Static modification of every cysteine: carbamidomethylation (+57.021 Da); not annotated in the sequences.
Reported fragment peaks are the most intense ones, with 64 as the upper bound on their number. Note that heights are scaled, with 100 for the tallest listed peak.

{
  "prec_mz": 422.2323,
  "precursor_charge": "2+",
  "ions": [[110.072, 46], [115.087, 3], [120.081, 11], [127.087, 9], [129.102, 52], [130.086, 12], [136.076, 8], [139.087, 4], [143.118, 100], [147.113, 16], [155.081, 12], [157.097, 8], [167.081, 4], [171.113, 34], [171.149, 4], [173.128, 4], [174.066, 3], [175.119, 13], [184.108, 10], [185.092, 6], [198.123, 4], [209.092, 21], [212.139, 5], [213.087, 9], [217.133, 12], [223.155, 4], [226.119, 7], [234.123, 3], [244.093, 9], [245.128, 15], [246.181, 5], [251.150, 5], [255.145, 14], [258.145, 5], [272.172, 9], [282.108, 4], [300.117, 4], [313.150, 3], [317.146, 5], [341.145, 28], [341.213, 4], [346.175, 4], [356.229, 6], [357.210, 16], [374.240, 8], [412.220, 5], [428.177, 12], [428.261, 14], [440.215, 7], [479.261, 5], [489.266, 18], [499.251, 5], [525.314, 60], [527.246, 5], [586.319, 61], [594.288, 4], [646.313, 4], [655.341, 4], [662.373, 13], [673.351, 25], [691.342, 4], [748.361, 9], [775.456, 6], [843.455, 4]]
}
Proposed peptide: GLSPDQVK
Confidence in the match: 0.99
Precursor mass error: +0.3 ppm
Bond coverage: 6 of 7
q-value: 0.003
Neutral mass: 842.450 Da
Order taken from the database: G1-L2
Assigned peaks: 147.113 = y1, 246.181 = y2, 374.240 = y3, 489.266 = y4, 586.319 = y5, 673.351 = y6, 171.113 = b2, 258.145 = b3, 129.102 = y1-H2O, 130.086 = y1-NH3, 356.229 = y3-H2O, 357.210 = y3-NH3, 655.341 = y6-H2O, 143.118 = a2, 843.455 = precursor, 282.108 = int SPD-H2O, 300.117 = int SPD, 341.145 = int PDQ, 428.177 = int SPDQ, 440.215 = int PDQV

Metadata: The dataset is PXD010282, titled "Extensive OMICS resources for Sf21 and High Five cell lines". Species listed for the study: Spodoptera frugiperda and Trichoplusia ni. Protease: trypsin. The peak lists were processed by MaxQuant, which moves fragments of known charge to their 1+ m/z.